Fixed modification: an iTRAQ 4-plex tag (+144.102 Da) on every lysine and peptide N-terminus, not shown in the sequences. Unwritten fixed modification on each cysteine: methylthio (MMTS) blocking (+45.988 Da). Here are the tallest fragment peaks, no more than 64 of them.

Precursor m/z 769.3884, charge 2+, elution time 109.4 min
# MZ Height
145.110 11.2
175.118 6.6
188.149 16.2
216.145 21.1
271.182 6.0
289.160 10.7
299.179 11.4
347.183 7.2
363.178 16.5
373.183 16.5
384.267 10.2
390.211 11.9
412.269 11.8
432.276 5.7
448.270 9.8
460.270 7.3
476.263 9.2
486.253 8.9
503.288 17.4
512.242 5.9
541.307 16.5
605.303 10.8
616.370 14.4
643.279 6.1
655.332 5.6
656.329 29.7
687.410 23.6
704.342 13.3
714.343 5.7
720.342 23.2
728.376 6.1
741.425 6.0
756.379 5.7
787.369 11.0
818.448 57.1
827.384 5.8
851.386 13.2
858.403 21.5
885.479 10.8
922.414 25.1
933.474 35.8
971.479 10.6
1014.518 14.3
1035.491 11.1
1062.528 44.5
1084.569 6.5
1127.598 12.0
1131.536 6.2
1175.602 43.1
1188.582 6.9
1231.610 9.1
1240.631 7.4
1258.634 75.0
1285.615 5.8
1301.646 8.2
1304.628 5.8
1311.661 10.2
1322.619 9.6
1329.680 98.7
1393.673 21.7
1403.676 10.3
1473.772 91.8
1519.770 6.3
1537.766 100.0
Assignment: AM(ox)LEDMAILTGGR
Confidence: almost certain
Theoretical neutral mass: 1536.7762 Da
Precursor mass error: -9.1 ppm
Matched intensity: 61%
Source protein: Chaperonin GroEL (groEL, B5EN19)
Residues: 287-299
Protein's organism: Acidithiobacillus ferrooxidans
Residues the ladder does not order: none
Fragment matches: 175.118 = y(1), 289.160 = y(3), 390.211 = y(4), 503.288 = y(5), 616.370 = y(6), 687.410 = y(7), 818.448 = y(8), 933.474 = y(9), 1062.528 = y(10), 1175.602 = y(11), 1322.619 = y(12), 216.145 = b(1), 363.178 = b(2), 476.263 = b(3), 605.303 = b(4), 720.342 = b(5), 851.386 = b(6), 922.414 = b(7), 1035.491 = b(8), 373.183 = y(4)-NH3, 1258.634 = y(12)-CH4SO, 1304.628 = y(12)-H2O, 299.179 = b(2)-CH4SO, 541.307 = b(4)-CH4SO, 656.329 = b(5)-CH4SO, 787.369 = b(6)-CH4SO, 1084.569 = b(9)-CH4SO, 1231.610 = b(10)-H2O, 188.149 = a(1), 448.270 = a(3), 1537.766 = precursor, 145.110 = tag ion

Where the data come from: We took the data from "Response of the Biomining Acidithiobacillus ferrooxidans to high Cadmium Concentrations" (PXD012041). The material is from Acidithiobacillus ferrooxidans ATCC 53993. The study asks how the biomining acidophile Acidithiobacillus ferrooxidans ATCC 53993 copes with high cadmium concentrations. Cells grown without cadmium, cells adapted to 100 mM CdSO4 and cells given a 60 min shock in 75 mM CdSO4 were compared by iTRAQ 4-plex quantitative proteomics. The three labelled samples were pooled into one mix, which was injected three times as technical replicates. Cells washed, sonicated; proteins precipitated, reduced (TCEP), alkylated (MMTS), trypsin-digested, iTRAQ 4-plex labelled (114 control, 115 adapted 100 mM CdSO4, 116 75 mM CdSO4 shock), pooled; nanoLC C18 250 min gradient, TripleTOF 5600 IDA. Sample conditions: strain: ATCC 53993; material: cells; itraq mix: control (114), adapted to 100 mM CdSO4 (115), 60 min shock in 75 mM CdSO4 (116). Peptides were generated by digestion with trypsin. Instrument = TripleTOF 5600.